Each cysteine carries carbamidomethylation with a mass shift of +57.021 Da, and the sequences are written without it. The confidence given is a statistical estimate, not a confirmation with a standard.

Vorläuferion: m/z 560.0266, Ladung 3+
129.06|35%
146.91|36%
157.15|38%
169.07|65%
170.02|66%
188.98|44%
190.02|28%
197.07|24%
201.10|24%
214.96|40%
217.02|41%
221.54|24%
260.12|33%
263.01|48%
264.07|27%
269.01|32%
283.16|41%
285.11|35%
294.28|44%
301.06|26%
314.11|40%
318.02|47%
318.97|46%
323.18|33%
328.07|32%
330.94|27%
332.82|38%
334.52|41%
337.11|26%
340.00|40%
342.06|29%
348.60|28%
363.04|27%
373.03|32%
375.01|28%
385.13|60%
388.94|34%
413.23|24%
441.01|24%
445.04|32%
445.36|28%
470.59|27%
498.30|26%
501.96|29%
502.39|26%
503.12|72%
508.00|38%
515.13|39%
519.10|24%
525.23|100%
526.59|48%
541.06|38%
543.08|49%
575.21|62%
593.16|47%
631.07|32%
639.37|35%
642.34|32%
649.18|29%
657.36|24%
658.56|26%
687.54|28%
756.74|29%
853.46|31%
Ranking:
* LVLSILWPVLLIGNK (confidence 0.90)
Modified residues: none
Molecular formula: C83H140N18O18
Calculated monoisotopic mass: 1677.0593 Da
Bond coverage: 4 of 14
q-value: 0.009
From protein: Uncharacterized protein (Tery_3189, Q10ZL1)
Location: 50-64
Taxon: Trichodesmium erythraeum
Assigned peaks: 129.06 is y1-H2O; 146.91 is y1; 301.06 is y3-NH3; 318.02 is y3; 413.23 is b4 or b7²⁺; 498.30 is a5; 502.39 is b9-H2O²⁺; 639.37 is b6 or y6-H2O; 657.36 is y6; 853.46 is y8

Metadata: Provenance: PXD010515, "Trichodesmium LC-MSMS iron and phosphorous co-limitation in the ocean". The biological material was derived from Trichodesmium erythraeum IMS101. Experimental condition: strain: IMS101. Digestion: trypsin. Acquisition instrument: Orbitrap Fusion. Expect fragment mass errors of up to 0.5 m/z.